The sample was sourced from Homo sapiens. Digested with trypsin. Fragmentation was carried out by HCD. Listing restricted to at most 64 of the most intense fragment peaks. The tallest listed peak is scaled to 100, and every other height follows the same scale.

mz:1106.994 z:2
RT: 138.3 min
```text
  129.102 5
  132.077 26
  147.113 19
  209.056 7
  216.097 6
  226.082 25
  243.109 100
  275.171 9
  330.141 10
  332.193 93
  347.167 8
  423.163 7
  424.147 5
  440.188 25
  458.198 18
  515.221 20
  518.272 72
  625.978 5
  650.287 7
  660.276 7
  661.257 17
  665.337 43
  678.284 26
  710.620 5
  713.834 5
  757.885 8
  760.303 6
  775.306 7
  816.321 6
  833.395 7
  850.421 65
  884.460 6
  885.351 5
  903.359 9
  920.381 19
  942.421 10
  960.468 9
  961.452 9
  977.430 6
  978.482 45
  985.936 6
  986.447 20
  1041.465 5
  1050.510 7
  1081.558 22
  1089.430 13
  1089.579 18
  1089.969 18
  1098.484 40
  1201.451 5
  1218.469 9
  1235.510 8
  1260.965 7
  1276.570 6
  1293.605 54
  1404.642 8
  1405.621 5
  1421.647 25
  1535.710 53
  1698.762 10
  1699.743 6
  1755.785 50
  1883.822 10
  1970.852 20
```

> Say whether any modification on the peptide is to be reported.
Yes, deamidation on Q10.

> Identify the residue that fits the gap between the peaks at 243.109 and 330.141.
The difference is 87.032, which corresponds to serine (S), residue mass 87.032.

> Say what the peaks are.
147.113 = y1; 275.171 = y2; 332.193 = y3; 518.272 = y4; 665.337 = y5; 850.421 = y7; 978.482 = y8; 1293.605 = y10; 1421.647 = y11; 1535.710 = y12; 1698.762 = y13; 1755.785 = y14; 1883.822 = y15; 942.421 = y15 2+; 1970.852 = y16; 985.936 = y16 2+; 243.109 = b2; 330.141 = b3; 458.198 = b4; 515.221 = b5; 678.284 = b6; 920.381 = b8; 1235.510 = b10; 129.102 = y1-H2O; 833.395 = y7-NH3; 961.452 = y8-NH3; 1276.570 = y10-NH3; 1404.642 = y11-NH3; 977.430 = y16-NH3 2+; 1041.465 = y17-NH3 2+; 226.082 = b2-NH3; 440.188 = b4-H2O; 660.276 = b6-H2O; 661.257 = b6-NH3; 775.306 = b7-NH3; 903.359 = b8-NH3; 1089.430 = b9-NH3; 1218.469 = b10-NH3; 650.287 = a6; 1098.484 = p-NH3 2+; 216.097 = int. QS

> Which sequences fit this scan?
NQSQGYNQWQ[+0.9840]QGQFWGQK
Reliability: 99%
Other contenders: -

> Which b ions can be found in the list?
b2, b3, b4, b5, b6, b8 and b10.

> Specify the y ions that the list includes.
y1, y2, y3, y4, y5, y7, y8, y10, y11, y12, y13, y14, y15 and y16.

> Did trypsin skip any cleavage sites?
The peptide contains none.